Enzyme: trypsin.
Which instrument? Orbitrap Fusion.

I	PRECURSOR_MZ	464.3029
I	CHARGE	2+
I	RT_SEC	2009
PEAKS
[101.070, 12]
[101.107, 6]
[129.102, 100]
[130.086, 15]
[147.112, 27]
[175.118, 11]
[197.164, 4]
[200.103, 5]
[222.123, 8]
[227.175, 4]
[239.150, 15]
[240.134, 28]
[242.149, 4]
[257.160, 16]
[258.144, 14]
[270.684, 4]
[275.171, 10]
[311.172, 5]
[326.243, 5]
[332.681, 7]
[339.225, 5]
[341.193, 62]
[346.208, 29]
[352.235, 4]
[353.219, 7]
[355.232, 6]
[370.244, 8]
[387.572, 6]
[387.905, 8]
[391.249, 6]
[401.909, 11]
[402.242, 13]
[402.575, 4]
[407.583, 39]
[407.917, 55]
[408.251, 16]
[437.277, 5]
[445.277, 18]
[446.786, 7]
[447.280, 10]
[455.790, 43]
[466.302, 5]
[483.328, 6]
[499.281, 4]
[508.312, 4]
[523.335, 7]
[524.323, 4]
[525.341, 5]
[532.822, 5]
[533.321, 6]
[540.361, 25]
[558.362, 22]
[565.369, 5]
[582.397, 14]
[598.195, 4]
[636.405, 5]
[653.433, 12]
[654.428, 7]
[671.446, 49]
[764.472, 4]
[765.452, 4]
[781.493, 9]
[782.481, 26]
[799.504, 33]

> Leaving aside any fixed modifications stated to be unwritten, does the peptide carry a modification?
No.

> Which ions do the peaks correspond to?
147.112: y1 +K
275.171: y2 +Q
346.208: y3 +A
445.277: y4 +V
558.362: y5 +L
671.446: y6 +L
799.504: y7 +Q
257.160: b2 +KQ
370.244: b3 +L
483.328: b4 +L
582.397: b5 +V
653.433: b6 +A
781.493: b7 +Q
391.249: b7++
129.102: y1-H2O
130.086: y1-NH3
258.144: y2-NH3
782.481: y7-NH3
239.150: b2-H2O
240.134: b2-NH3
352.235: b3-H2O
353.219: b3-NH3
466.302: b4-NH3
565.369: b5-NH3
636.405: b6-NH3
764.472: b7-NH3
101.107: a1
455.790: precursor-NH3++
200.103: internal AQ
227.175: internal LL
242.149: internal QL
326.243: internal LLV
355.232: internal QLL
101.070: immonium Q

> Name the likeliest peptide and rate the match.
KQLLVAQK (firm)

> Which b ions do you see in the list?
b2, b3, b4, b5, b6 and b7.

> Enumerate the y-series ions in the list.
y1, y2, y3, y4, y5, y6 and y7.

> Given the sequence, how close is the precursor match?
-0.1 ppm, based on a calculated m/z of 464.3029.

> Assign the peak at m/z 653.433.
Ion: b6. m/z: 653.433. Corresponds to the first 6 residues (KQLLVA), charge 1+.